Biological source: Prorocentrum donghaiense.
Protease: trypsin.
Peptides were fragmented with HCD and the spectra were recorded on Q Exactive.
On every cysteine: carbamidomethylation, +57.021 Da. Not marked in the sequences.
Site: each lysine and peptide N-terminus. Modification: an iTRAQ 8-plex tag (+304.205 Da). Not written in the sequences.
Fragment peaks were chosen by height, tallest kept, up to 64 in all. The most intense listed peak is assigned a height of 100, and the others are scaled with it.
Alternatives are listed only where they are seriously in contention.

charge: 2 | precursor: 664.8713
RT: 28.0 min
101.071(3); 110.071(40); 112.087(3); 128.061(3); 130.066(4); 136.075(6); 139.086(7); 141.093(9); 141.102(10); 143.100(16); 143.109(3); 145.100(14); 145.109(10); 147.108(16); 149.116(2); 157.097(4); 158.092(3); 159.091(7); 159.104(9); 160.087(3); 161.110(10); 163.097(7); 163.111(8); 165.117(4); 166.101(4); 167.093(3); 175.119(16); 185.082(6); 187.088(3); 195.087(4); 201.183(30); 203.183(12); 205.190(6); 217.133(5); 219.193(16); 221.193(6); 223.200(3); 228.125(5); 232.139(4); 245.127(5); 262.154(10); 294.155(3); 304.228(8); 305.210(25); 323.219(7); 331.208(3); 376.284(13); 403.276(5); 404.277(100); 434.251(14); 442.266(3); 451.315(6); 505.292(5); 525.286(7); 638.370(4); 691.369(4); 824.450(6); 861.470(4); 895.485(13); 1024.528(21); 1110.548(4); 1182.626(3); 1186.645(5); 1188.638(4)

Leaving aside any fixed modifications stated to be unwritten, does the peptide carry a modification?
No reportable modification.

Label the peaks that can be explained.
  175.119 y(1)
  232.139 y(2)
  331.208 y(3)
  525.286 y(5)
  638.370 y(6)
  824.450 y(7)
  895.485 y(8)
  434.251 b(1)
  505.292 b(2)
  691.369 b(3)
  861.470 b(5)
  158.092 y(1)-NH3
  294.155 int GHV
  110.071 imm(H)
  112.087 imm(R-NH3)
  159.091 imm(W)
  305.210 tag ion

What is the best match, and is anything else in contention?
EAWIGHVGR, 99%